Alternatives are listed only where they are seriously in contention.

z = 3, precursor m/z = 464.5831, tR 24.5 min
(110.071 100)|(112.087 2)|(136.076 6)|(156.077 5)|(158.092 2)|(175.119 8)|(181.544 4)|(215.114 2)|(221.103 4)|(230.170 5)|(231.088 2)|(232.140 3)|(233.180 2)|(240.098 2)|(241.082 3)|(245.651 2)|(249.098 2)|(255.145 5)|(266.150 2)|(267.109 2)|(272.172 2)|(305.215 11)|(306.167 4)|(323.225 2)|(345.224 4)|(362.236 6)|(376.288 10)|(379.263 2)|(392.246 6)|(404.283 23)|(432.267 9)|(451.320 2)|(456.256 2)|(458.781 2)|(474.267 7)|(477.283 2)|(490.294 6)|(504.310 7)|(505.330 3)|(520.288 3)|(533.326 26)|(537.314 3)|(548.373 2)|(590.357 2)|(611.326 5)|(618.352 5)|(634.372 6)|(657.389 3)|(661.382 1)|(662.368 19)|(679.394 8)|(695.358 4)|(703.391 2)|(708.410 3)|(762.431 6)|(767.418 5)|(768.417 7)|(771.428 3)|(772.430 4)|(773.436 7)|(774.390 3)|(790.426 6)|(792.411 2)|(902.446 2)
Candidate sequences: {"(+304.21)-GQQYHEIGR": "99%"}
PTMs: a TMTpro tag on the N-terminus; Elemental formula: C54[13C]7H95N17[15N]2O18; Precursor error: -0.2 ppm; Bonds covered: 8 of 8; Measured neutral mass: 1390.727 Da; Stretches of unproven order: none
Peak identities: 110.071 = H immonium | 112.087 = R-NH3 immonium | 136.076 = Y immonium | 158.092 = y1-NH3 | 175.119 = y1 | 215.114 = y2-NH3 | 232.140 = y2 | 249.098 = int. HE-H2O | 267.109 = int. HE | 305.215 = whole tag | 306.167 = y5(2+) | 345.224 = y3 | 362.236 = b1 | 456.256 = y4-H2O | 474.267 = y4 | 490.294 = b2 | 590.357 = a3 | 611.326 = y5 | 618.352 = b3 | 774.390 = y6 | 902.446 = y7

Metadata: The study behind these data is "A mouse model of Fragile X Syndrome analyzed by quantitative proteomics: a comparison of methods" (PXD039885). Species of origin: Mus musculus. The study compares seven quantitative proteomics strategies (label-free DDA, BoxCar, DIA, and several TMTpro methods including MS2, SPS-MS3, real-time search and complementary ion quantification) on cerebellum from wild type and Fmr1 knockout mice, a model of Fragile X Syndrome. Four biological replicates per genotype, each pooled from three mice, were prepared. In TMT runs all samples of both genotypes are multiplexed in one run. Cryopulverized cerebellum lysed by sonication, DTT/CAA, SP3 cleanup and on-bead Trypsin/LysC digestion; TMTpro labeling and high pH reverse phase fractionation; EASY-nLC 1200, 50 cm EASY-Spray column, Orbitrap Eclipse with MS2, SPS-MS3 or RTS-MS3 acquisition. The sample: material: cerebellum; tmt mix: wild type and Fmr1 knockout. For digestion, trypsin was used. Note that the data were acquired on Orbitrap Eclipse with HCD fragmentation.